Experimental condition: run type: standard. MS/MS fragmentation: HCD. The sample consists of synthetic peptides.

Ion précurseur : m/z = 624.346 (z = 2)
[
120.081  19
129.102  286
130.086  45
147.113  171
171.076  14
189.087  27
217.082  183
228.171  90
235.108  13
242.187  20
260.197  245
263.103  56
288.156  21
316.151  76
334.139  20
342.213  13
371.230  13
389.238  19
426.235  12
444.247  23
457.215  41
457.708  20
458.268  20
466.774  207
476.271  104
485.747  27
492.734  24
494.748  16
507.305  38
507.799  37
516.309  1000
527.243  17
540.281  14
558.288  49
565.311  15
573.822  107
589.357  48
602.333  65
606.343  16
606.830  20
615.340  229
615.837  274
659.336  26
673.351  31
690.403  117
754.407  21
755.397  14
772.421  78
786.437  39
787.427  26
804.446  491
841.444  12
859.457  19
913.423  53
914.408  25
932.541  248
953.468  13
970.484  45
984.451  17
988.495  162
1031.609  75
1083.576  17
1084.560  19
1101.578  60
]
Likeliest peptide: TDVKNTLSEIK [very high, 99%]
Modified residues: none; Intensity explained: 91%
Fragment assignments:
516.309,y9²⁺
804.446,y7
129.102,y1-H2O
615.837,parent-NH3²⁺
932.541,y8
260.197,y2
615.340,parent-H2O²⁺
466.774,y8²⁺
217.082,b2
147.113,y1
988.495,b9
690.403,y6
573.822,y10²⁺
476.271,y4
228.171,int. VK
772.421,b7
316.151,b3
1031.609,y9
1101.578,b10
558.288,b5
589.357,y5
130.086,y1-NH3
970.484,b9-H2O
786.437,y7-H2O
507.305,y9-H2O²⁺
507.799,y9-NH3²⁺
189.087,a2
485.747,b9-H2O²⁺
787.427,y7-NH3
659.336,b6
444.247,b4
288.156,a3
754.407,b7-H2O
242.187,y2-H2O
389.238,y3
859.457,b8
1084.560,b10-NH3
1083.576,b10-H2O
494.748,b9²⁺
565.311,y10-NH3²⁺
540.281,b5-H2O
755.397,b7-NH3
342.213,int. VKN
371.230,y3-H2O
841.444,b8-H2O
426.235,b4-H2O